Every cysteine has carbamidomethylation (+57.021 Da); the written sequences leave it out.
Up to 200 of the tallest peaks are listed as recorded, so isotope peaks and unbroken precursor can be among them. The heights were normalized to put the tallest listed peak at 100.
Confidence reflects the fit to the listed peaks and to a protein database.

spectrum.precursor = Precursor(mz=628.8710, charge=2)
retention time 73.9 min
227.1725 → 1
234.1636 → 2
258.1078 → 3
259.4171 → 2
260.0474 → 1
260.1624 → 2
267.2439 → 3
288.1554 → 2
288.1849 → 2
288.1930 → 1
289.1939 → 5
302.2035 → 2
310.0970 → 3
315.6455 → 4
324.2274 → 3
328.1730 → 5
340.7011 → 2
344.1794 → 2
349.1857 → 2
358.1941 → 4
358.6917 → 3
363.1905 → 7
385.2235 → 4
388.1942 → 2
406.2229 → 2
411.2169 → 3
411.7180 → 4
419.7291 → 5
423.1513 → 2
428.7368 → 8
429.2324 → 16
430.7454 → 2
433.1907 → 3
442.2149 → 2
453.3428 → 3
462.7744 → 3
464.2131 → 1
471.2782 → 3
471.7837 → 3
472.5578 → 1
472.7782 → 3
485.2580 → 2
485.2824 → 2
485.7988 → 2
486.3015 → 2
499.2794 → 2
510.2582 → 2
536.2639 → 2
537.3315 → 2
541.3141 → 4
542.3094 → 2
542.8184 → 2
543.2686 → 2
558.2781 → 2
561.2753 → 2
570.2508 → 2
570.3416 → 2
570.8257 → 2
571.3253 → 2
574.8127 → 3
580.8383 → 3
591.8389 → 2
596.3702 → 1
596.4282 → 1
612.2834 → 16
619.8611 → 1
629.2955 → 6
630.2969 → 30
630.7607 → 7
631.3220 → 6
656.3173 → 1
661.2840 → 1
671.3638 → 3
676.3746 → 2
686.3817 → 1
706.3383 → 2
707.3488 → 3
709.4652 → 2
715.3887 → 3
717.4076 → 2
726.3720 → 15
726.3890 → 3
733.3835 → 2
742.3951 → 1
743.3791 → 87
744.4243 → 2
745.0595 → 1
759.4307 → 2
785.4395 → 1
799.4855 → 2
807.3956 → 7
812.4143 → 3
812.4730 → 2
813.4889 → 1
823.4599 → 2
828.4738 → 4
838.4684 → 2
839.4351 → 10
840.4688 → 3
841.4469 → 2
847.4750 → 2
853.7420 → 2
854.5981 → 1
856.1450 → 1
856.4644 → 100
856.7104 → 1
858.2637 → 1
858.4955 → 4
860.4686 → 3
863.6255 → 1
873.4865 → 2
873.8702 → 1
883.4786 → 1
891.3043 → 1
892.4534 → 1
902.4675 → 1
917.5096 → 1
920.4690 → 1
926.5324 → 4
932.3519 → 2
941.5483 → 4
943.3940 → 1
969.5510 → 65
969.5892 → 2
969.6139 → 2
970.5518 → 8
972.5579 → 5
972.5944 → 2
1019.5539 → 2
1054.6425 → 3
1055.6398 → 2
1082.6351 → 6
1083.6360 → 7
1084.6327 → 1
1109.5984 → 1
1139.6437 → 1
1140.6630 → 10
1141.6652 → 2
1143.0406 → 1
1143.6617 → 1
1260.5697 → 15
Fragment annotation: 288.19 = y3 +LGV; 328.17 = b3 +RGN; 543.27 = b5 +TN; 315.65 = b6++ +S; 743.38 = b7 +I; 856.46 = b8 +L; 428.74 = b8++; 969.55 = b9 +L; 485.28 = b9++; 1082.64 = b10 +L; 1139.64 = b11 +G; 570.34 = b11++; 411.22 = b4-H2O; 612.28 = b6-H2O; 363.19 = b7-H2O++; 838.47 = b8-H2O; 839.44 = b8-NH3; 419.73 = b8-H2O++; 715.39 = a7; 828.47 = a8; 1054.64 = a10; 619.86 = precursor-H2O++; 453.34 = int(ILLL); 970.55 = b9 isotope; 1055.64 = a10 isotope; 1083.64 = b10 isotope; 1084.63 = b10 2nd isotope
Ranking:
1. RGNTNSILLLGV (prob. 99%)
Error: +2.1 ppm
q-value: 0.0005
Protein match: Trimeric autotransporter adhesin (Fjoh_2050, A5FI90)
Species: Flavobacterium johnsoniae
Residues whose order the peaks leave open: R1-N3, T4-N5

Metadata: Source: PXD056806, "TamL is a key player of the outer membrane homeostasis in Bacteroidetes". Organism: Flavobacterium johnsoniae. Sample conditions: medium: CYE medium. The sample was digested using trypsin. Measurements were performed with timsTOF Pro as the instrument.